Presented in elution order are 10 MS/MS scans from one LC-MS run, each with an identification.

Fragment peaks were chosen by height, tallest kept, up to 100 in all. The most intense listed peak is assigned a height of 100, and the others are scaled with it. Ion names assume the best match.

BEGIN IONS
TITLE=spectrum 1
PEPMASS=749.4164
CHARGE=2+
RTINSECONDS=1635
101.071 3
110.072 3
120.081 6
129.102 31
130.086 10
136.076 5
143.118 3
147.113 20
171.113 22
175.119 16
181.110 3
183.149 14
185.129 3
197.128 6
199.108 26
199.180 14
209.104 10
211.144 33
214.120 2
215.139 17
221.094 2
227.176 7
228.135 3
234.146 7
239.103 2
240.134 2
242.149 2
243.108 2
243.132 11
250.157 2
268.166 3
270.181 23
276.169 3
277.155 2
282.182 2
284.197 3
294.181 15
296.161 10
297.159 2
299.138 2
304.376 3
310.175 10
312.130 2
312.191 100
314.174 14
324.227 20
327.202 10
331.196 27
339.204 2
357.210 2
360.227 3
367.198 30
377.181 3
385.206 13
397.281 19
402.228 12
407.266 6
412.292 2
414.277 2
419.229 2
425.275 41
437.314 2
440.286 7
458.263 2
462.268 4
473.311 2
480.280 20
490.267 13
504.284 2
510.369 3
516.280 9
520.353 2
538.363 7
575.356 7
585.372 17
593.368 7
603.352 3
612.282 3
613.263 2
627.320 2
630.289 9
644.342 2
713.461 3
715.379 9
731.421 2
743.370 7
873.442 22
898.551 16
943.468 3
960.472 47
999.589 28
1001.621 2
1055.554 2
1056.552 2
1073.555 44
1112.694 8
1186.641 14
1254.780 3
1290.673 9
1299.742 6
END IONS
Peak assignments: y1+ +K = 147.113 | y2+ +S = 234.146 | y3+ +P = 331.196 | y4+ +A = 402.228 | y5+ +N = 516.280 | y6+ +Q = 644.342 | y7+ +A = 715.379 | y9+ +GT = 873.442 | y10+ +S = 960.472 | y11+ +I = 1073.555 | y12+ +I = 1186.641 | y13+ +L = 1299.742 | b2+ +TP = 199.108 | b3+ +L = 312.191 | b4+ +I = 425.275 | b5+ +I = 538.363 | y1-H2O+ = 129.102 | y1-NH3+ = 130.086 | y3-NH3+ = 314.174 | y4-NH3+ = 385.206 | y6-NH3+ = 627.320 | y11-H2O+ = 1055.554 | y11-NH3+ = 1056.552 | b3-H2O+ = 294.181 | b4-H2O+ = 407.266 | b5-H2O+ = 520.353 | a2+ = 171.113 | a3+ = 284.197 | a4+ = 397.281 | int PL-CO = 183.149 | int LI-CO = 199.180 | int PL = 211.144 | int LI = 227.176 | int QN = 243.108 | int PLI = 324.227 | int PLII = 437.314 | imm(Q) = 101.071
Interpretation: TPLIISGTAQNAPSK (very high)
Precursor mass error: -1.1 ppm
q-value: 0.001
Protein: Protein translocase subunit SecA (PCOR1329_LOCUS45000, A0ABN9U4H7)
Stretches of unproven order: T1-P2, G7-T8

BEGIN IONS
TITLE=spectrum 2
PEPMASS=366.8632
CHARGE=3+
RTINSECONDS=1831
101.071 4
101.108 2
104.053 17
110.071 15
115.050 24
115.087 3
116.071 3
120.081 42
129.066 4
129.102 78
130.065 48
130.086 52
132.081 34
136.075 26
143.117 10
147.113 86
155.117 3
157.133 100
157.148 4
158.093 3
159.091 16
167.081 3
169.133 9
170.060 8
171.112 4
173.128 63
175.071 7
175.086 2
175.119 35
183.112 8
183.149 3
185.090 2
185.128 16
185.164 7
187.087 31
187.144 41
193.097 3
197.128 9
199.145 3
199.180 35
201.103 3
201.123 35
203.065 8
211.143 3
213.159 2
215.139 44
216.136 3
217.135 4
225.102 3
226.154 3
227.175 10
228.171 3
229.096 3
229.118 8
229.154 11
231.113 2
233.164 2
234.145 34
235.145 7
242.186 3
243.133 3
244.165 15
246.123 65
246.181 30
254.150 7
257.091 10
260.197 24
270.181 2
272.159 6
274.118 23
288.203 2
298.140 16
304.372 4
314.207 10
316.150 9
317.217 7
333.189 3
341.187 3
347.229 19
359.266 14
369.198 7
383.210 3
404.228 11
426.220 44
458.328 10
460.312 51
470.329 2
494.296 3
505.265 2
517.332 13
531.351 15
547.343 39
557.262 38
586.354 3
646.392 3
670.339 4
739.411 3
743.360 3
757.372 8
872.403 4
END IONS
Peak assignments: y1+ +R = 175.119 | y3+ +GH = 369.198 | y4+ +G = 426.220 | y5+ +M = 557.262 | y6+ +L = 670.339 | y7+ +S = 757.372 | y8+ +D = 872.403 | b2+ +LL = 227.175 | y1-NH3+ = 158.093 | a2+ = 199.180 | a3+ = 314.207 | imm(M) = 104.053 | imm(H) = 110.071
Interpretation: LLDSLMGGHR (high)
Precursor mass error: +2.4 ppm
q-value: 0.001
Protein: Uncharacterized protein (PCOR1329_LOCUS65195, A0ABN9WAQ2)
Stretches of unproven order: G8-H9

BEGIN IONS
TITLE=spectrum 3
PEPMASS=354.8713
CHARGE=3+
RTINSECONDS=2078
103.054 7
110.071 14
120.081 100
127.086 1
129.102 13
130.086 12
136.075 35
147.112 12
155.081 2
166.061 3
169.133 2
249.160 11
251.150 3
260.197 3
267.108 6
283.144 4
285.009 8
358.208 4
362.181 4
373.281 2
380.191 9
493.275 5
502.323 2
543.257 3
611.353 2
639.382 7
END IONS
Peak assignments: y1+ +K = 147.112 | y2+ +L = 260.197 | y3+ +I = 373.281 | y4+ +E = 502.323 | y5+ +H = 639.382 | y1-H2O+ = 129.102 | y1-NH3+ = 130.086 | a2+ = 283.144 | int IH = 251.150 | int HE = 267.108 | int IHE-H2O = 362.181 | int IHE = 380.191 | int IHEI = 493.275 | int YIHE = 543.257 | imm(H) = 110.071 | imm(F) = 120.081 | imm(Y) = 136.075
Interpretation: FYIHEILK (very high)
Precursor mass error: +1.0 ppm
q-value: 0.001
Protein: non-specific serine/threonine protein kinase (PCOR1329_LOCUS83824, A0ABN9YCI4)
Stretches of unproven order: F1-I3

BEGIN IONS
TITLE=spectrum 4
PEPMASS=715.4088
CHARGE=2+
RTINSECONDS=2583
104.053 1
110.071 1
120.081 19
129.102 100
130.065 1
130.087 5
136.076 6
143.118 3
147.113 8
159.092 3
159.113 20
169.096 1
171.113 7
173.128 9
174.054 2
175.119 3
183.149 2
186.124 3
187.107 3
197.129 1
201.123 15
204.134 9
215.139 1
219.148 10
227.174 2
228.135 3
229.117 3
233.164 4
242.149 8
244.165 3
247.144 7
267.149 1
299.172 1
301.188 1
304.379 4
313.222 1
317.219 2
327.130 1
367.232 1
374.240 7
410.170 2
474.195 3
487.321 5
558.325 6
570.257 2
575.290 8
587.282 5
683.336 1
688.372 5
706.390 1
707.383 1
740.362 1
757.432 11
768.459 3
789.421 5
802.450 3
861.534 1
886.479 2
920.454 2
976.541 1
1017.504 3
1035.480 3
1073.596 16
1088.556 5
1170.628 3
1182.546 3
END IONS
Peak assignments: y1+ +K = 147.113 | y2+ +G = 204.134 | y3+ +L = 317.219 | y4+ +G = 374.240 | y5+ +I = 487.321 | y9+ = 976.541 | y10+ +P = 1073.596 | b2+ +DI = 229.117 | b6+ = 683.336 | y1-H2O+ = 129.102 | y1-NH3+ = 130.087 | y2-H2O+ = 186.124 | y2-NH3+ = 187.107 | a2+ = 201.123 | precursor-H2O++ = 706.390 | int GLG = 228.135 | int PDN = 327.130 | int PDNF = 474.195 | int PDNFL = 587.282 | imm(F) = 120.081
Interpretation: DIKPDNFLIGLGK (very high)
Precursor mass error: +3.8 ppm
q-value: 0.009
Protein: Casein kinase I (PCOR1329_LOCUS20076, A0ABN9RI83)
Stretches of unproven order: D1-I2, D5-N6, F7-L8

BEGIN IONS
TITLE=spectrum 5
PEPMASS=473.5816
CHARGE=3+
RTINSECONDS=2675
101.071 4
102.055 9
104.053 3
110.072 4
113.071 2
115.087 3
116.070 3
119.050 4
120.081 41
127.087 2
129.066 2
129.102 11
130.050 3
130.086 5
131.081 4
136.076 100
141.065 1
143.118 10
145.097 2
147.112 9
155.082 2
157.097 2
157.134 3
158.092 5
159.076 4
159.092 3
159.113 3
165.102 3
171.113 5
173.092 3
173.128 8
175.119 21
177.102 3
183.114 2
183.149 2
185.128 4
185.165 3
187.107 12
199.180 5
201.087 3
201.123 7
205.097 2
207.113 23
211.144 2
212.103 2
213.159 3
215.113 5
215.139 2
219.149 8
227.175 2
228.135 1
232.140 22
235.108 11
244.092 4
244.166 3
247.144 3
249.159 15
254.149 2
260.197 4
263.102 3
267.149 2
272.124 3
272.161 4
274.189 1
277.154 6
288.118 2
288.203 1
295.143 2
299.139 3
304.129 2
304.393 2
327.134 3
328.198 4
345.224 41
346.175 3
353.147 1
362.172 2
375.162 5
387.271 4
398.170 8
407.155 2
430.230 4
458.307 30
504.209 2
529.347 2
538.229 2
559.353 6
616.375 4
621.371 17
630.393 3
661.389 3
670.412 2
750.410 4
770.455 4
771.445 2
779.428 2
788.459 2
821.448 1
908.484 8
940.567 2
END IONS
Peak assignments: y1+ +R = 175.119 | y2+ +G = 232.140 | y3+ +I = 345.224 | y4+ +L = 458.307 | y5+ +Y = 621.371 | y6+ +E = 750.410 | y7+ +A = 821.448 | y8+ +S = 908.484 | b2+ +AY = 235.108 | b3+ +Y = 398.170 | y1-NH3+ = 158.092 | y2-NH3+ = 215.113 | y3-NH3+ = 328.198 | a2+ = 207.113 | int SA-CO = 131.081 | int SA-H2O = 141.065 | int IG-CO = 143.118 | int SA = 159.076 | int IG = 171.113 | int AE-CO = 173.092 | int LS-CO = 173.128 | int LS-H2O = 183.114 | int LI-CO = 199.180 | int AE = 201.087 | int LS = 201.123 | int LI = 227.175 | int YL-CO = 249.159 | int LSA-H2O = 254.149 | int LSA = 272.161 | int YL = 277.154 | int SAE = 288.118 | int YY-CO = 299.139 | int YY = 327.134 | imm(E) = 102.055 | imm(Y) = 136.076
Interpretation: AYYLSAEYLIGR (very high)
Precursor mass error: -0.8 ppm
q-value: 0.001
Stretches of unproven order: A1-Y2

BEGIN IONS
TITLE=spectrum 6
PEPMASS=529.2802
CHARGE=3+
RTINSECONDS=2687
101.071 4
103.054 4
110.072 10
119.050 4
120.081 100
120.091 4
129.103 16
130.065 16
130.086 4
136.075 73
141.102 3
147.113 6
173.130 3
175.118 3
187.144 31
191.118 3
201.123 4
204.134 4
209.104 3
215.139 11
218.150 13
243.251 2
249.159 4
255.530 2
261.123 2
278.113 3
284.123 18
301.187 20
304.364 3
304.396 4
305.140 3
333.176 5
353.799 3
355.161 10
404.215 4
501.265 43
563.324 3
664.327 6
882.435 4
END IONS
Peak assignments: y1+ +K = 147.113 | y2+ +A = 218.150 | y3+ +D = 333.176 | y4+ +A = 404.215 | y5+ +P = 501.265 | y6+ +Y = 664.327 | y8+ +FA = 882.435 | b2+ +TL = 215.139 | y1-H2O+ = 129.103 | y1-NH3+ = 130.086 | y2-NH3+ = 201.123 | a2+ = 187.144 | int YP = 261.123 | int YGG = 278.113 | int PAD = 284.123 | int PADA = 355.161 | imm(F) = 120.081 | imm(Y) = 136.075
Interpretation: TLLYGGVFAYPADAK (very high)
Precursor mass error: -0.0 ppm
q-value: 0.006
Protein: D-fructose-1,6-bisphosphate 1-phosphohydrolase (PCOR1329_LOCUS15408, A0ABN9QVU0)
Stretches of unproven order: T1-L2, L3-V7, F8-A9

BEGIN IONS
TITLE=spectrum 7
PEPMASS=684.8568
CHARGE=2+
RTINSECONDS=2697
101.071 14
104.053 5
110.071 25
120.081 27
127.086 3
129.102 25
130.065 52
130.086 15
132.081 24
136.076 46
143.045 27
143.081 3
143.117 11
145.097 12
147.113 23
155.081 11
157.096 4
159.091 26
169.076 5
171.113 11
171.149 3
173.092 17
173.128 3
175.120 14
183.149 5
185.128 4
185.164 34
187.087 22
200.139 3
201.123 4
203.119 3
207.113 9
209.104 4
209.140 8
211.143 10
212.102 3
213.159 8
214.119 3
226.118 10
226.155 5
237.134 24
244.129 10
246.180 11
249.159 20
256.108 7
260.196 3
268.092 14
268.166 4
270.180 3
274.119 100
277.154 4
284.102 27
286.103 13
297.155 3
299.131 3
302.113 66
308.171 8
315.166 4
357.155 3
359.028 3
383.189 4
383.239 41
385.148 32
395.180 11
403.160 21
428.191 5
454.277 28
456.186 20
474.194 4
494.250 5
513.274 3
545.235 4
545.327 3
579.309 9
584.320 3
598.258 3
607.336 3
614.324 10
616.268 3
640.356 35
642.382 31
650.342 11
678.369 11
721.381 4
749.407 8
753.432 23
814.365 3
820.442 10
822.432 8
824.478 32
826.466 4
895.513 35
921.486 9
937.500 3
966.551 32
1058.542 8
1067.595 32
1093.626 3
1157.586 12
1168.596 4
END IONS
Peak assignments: y1+ +K = 147.113 | y2+ +V = 246.180 | y3+ +H = 383.239 | y4+ +A = 454.277 | y5+ +W = 640.356 | y6+ +I = 753.432 | y7+ +A = 824.478 | y8+ +A = 895.513 | y9+ +A = 966.551 | y10+ +T = 1067.595 | b2+ +DW = 302.113 | b3+ +T = 403.160 | b4+ +A = 474.194 | b5+ +A = 545.235 | b6+ +A = 616.268 | y1-H2O+ = 129.102 | y1-NH3+ = 130.086 | b2-H2O+ = 284.102 | b3-H2O+ = 385.148 | b4-H2O+ = 456.186 | b6-H2O+ = 598.258 | a2+ = 274.119 | int AA = 143.081 | int TA-CO = 145.097 | int TA-H2O = 155.081 | int TA = 173.092 | int AI = 185.128 | int AH = 209.104 | int HV-CO = 209.140 | int AAA = 214.119 | int TAA-H2O = 226.118 | int HV = 237.134 | int TAA = 244.129 | int AHV = 308.171 | int TAAA = 315.166 | int WAH = 395.180 | int WAHV = 494.250 | imm(H) = 110.071 | imm(W) = 159.091
Interpretation: DWTAAAIWAHVK (very high)
Precursor mass error: +0.3 ppm
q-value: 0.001
Protein: Uncharacterized protein (PCOR1329_LOCUS34932, A0ABN9T3M1)
Stretches of unproven order: D1-W2

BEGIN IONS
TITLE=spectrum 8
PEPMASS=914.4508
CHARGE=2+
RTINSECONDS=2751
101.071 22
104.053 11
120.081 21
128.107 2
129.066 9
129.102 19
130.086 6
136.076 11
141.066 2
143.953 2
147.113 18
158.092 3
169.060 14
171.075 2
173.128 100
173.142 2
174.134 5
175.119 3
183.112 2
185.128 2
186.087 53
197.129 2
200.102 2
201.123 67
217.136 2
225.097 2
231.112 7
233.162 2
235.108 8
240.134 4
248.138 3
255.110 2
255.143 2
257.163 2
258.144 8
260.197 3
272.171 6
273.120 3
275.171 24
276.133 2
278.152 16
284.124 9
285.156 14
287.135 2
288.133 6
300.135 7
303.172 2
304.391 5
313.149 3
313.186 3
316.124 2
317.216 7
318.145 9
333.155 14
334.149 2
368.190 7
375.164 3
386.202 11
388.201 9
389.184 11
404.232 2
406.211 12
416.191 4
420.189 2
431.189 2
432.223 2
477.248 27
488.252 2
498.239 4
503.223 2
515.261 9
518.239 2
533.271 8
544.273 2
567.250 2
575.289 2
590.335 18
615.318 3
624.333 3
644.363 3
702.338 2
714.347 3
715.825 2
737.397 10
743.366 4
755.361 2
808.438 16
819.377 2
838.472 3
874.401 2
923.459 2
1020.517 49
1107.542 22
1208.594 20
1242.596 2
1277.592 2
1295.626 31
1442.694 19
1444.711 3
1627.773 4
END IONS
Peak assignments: y1+ +K = 147.113 | y2+ +M = 278.152 | y3+ +Q = 406.211 | y4+ +A = 477.248 | y5+ +L = 590.335 | y6+ +F = 737.397 | y7+ +A = 808.438 | y8+ +D = 923.459 | y9+ +P = 1020.517 | y10+ +S = 1107.542 | y11+ +T = 1208.594 | y12+ +S = 1295.626 | y13+ +F = 1442.694 | y15+ +GQ = 1627.773 | b2+ +TV = 201.123 | b3+ +G = 258.144 | b4+ +Q = 386.202 | b5+ +F = 533.271 | y1-H2O+ = 129.102 | y1-NH3+ = 130.086 | y3-H2O+ = 388.201 | y3-NH3+ = 389.184 | b2-H2O+ = 183.112 | b3-H2O+ = 240.134 | b4-H2O+ = 368.190 | b5-H2O+ = 515.261 | a2+ = 173.128 | int GQ-CO = 158.092 | int LA = 185.128 | int GQ = 186.087 | int AQ = 200.102 | int FS = 235.108 | int QF-CO = 248.138 | int QF = 276.133 | int PDA = 284.124 | int VGQ = 285.156 | int LAQ = 313.186 | int GQF = 333.155 | int GQFS = 420.189 | int PDAF = 431.189 | int VGQF = 432.223 | int PDAFL = 544.273 | imm(Q) = 101.071 | imm(M) = 104.053 | imm(F) = 120.081 | a2+ M+1 = 174.134
Interpretation: TVGQFSTSPDAFLAQMK (very high)
Precursor mass error: -0.1 ppm
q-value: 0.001
Protein: Protein translocase subunit SecA (PCOR1329_LOCUS881, A0ABN9P939)
Stretches of unproven order: T1-V2

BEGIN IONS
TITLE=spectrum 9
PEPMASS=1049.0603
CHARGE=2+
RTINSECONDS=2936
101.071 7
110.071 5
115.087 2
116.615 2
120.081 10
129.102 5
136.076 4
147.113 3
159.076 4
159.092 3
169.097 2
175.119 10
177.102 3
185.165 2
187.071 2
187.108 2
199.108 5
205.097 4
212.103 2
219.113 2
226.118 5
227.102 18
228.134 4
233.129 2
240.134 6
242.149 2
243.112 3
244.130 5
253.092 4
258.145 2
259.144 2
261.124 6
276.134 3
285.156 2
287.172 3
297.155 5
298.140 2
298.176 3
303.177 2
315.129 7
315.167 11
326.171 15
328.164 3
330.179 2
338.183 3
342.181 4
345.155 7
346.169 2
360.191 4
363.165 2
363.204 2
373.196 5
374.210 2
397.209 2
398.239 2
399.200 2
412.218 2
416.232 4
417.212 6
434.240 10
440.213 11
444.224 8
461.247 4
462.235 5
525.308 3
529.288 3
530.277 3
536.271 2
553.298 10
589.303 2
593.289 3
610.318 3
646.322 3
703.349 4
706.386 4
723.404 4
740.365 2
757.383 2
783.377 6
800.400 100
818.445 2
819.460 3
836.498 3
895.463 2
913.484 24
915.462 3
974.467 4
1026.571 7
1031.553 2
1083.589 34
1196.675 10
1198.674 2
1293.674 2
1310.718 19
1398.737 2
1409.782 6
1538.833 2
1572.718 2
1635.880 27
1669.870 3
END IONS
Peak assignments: y1+ +R = 175.119 | y2+ +Q = 303.177 | y4+ +GT = 461.247 | y5+ +Q = 589.303 | y6+ +G = 646.322 | y7+ +G = 703.349 | y8+ +P = 800.400 | y9+ +L = 913.484 | y10+ +L = 1026.571 | y11+ +G = 1083.589 | y12+ +L = 1196.675 | y13+ +N = 1310.718 | y14+ +V = 1409.782 | y15+ +E = 1538.833 | y16+ +P = 1635.880 | y16++ = 818.445 | b2+ +AS = 159.076 | b3+ +V = 258.145 | b4+ +G = 315.167 | b5+ +F = 462.235 | y8-NH3+ = 783.377 | b3-H2O+ = 240.134 | b4-H2O+ = 297.155 | b5-H2O+ = 444.224 | a4+ = 287.172 | a5+ = 434.240 | int SV-H2O = 169.097 | int GF-CO = 177.102 | int SV = 187.108 | int PE-CO = 199.108 | int GF = 205.097 | int PGG = 212.103 | int SVG-H2O = 226.118 | int PE = 227.102 | int NL = 228.134 | int SVG = 244.130 | int NLG = 285.156 | int PEV = 326.171 | int NLGL = 398.239 | int PEVN = 440.213 | int PEVNL = 553.298 | int PEVNLG = 610.318 | imm(Q) = 101.071 | imm(F) = 120.081
Interpretation: ASVGFPEVNLGLLPGGQGTQR (very high)
Precursor mass error: +2.2 ppm
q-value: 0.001
Protein: Enoyl-CoA hydratase (PCOR1329_LOCUS8748, A0ABN9Q4L5)
Stretches of unproven order: A1-S2, G18-T19

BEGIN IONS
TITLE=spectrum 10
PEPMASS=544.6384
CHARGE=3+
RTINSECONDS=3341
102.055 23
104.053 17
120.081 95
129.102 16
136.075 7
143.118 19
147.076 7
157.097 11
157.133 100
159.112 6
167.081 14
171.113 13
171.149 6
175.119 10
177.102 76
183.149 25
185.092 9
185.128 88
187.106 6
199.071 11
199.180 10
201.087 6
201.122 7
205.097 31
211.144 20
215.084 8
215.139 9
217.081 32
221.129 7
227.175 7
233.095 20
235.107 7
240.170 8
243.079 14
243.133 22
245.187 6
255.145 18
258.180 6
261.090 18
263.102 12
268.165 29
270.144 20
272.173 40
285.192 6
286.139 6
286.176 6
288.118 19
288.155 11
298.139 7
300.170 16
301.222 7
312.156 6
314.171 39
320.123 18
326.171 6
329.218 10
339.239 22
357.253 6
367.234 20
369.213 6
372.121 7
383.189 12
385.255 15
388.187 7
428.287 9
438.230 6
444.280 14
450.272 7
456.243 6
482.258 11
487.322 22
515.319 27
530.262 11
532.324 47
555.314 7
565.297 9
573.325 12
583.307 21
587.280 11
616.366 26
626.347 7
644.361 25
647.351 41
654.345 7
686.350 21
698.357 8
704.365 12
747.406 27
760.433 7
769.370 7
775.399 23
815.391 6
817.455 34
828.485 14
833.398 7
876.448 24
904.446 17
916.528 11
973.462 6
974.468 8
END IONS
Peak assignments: y1+ +R = 175.119 | y2+ +P = 272.173 | y3+ +L = 385.255 | y4+ +F = 532.324 | y5+ +D = 647.351 | y6+ +L = 760.433 | y7+ +G = 817.455 | y8+ +V = 916.528 | b3+ +SSL = 288.155 | y2-NH3+ = 255.145 | b3-H2O+ = 270.144 | a2+ = 147.076 | int SVV-H2O = 268.165 | int GLD = 286.139 | int SVV = 286.176 | imm(E) = 102.055 | imm(F) = 120.081
Interpretation: SSLIESVVGLDFLPR (very high)
Precursor mass error: +0.2 ppm
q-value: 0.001
Protein: Dynamin-type G domain-containing protein (PCOR1329_LOCUS7105, A0ABN9PYD6)
Stretches of unproven order: S1-L3, I4-V7

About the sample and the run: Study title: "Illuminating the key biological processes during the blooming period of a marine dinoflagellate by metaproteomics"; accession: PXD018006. The sample was sourced from Prorocentrum donghaiense. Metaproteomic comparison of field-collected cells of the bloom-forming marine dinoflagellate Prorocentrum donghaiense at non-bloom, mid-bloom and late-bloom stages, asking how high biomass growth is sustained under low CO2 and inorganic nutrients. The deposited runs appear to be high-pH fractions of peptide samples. The peptides result from digestion with trypsin. Instrument: Q Exactive HF, HCD.